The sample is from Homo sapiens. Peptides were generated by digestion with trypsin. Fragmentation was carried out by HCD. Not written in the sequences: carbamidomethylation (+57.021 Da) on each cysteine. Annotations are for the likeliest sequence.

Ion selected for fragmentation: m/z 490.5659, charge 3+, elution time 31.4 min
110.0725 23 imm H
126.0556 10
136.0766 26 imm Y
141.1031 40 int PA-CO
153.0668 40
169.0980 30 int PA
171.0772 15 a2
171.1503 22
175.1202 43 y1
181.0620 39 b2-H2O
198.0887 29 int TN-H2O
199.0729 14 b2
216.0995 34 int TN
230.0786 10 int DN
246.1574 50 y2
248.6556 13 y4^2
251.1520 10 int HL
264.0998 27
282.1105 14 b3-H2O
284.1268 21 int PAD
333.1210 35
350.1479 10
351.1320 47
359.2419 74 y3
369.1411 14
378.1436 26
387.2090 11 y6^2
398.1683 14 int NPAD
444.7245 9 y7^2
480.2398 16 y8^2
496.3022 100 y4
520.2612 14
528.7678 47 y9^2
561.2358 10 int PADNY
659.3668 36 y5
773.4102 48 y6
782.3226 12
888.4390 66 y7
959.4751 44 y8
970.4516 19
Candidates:
#1 [Gln->pyro-Glu]-QSTNPADNYHLAR (0.99)
Modified residues: cyclisation to pyroglutamate on the N-terminus | Formula: C62H92N20O22 | Mass error: +4.3 ppm | Intensity explained: 76% | Bonds covered: 10 of 12 | Organism: Homo sapiens | Order taken from the database: Q1-S2, T3-N4